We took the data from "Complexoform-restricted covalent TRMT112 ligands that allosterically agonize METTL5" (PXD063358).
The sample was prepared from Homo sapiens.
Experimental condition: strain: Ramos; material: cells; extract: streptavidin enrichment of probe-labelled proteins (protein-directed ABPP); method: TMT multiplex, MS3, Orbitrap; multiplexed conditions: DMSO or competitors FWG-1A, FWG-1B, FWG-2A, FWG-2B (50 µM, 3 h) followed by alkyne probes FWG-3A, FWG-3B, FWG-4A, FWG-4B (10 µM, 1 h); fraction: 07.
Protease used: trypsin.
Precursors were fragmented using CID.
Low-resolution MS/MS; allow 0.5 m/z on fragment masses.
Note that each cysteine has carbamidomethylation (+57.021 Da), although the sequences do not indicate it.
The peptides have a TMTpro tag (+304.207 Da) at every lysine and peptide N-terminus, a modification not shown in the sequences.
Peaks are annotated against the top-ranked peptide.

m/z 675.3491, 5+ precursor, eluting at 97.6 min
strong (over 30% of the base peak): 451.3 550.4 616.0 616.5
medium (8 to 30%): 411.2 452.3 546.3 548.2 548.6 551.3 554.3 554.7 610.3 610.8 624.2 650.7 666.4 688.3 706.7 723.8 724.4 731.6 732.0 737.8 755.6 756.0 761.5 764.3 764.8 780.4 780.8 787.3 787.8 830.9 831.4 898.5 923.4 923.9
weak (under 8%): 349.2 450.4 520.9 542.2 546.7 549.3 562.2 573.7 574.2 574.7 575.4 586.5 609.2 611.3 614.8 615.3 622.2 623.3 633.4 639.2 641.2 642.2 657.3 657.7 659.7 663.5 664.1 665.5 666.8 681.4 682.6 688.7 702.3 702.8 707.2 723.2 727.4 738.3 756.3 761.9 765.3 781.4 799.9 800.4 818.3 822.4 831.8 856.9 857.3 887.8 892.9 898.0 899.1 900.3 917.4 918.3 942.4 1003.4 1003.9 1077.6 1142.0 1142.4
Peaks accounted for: y1+ (451.3), y2+ (550.4), y3+ (681.4), y7++ (546.3), y8++ (610.8), b10++ (723.8), b11++ (780.4), b12++ (831.4), b14++ (923.9), b4-H2O+ (787.3), y1+ isotope (452.3), y2+ isotope (551.3)
ID: AYHEQLTVAEITNACFEPANQMVK (0.99)
Formula: C136[13C]14H236N34[15N]4O45S2; Theoretical neutral mass: 3371.7139 Da; Explained intensity: 28%; Bonds covered: 9 of 23; Protein: Tubulin alpha-1C chain (TUBA1C, Q9BQE3); Position in protein: 281-304; Species: Homo sapiens; Measured neutral mass: 3371.709 Da; Residues the ladder does not order: A1-E10, N13-A14, C15-F16, P18-Q21